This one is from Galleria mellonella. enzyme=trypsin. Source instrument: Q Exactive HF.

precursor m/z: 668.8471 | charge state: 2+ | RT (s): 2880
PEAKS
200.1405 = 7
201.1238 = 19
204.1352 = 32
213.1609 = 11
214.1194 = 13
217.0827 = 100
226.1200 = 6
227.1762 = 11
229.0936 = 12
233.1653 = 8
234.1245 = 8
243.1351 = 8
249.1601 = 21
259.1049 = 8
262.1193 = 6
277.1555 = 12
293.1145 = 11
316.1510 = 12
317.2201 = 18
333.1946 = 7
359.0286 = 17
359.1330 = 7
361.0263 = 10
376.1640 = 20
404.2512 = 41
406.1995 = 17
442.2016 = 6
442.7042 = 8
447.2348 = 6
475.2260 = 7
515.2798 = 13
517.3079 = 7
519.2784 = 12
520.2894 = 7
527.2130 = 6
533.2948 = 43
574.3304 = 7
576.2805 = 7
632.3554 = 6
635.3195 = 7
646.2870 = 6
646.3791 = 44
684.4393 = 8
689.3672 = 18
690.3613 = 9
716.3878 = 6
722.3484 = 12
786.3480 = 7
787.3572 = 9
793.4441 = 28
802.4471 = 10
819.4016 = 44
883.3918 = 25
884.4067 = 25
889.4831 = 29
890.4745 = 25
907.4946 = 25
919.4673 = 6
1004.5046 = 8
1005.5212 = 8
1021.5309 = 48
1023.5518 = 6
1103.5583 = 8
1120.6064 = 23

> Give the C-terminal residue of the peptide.
Lysine (K).

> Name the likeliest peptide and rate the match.
SEVNNFIESLGK
How sure: 90%

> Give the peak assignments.
201.1238: internal-SL, 204.1352: y2+, 214.1194: internal-VN, 217.0827: b2+, 229.0936: internal-NN, 234.1245: internal-NF-CO, 243.1351: internal-IE, 262.1193: internal-NF, 316.1510: b3+, 317.2201: y3+, 376.1640: internal-NNF, 404.2512: y4+, 515.2798: y5-H2O+, 527.2130: b5-NH3+, 533.2948: y5+, 646.3791: y6+, 787.3572: b7-NH3+, 793.4441: y7+, 889.4831: y8-H2O+, 907.4946: y8+, 1004.5046: y9-NH3+, 1021.5309: y9+, 1120.6064: y10+

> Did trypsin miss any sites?
None.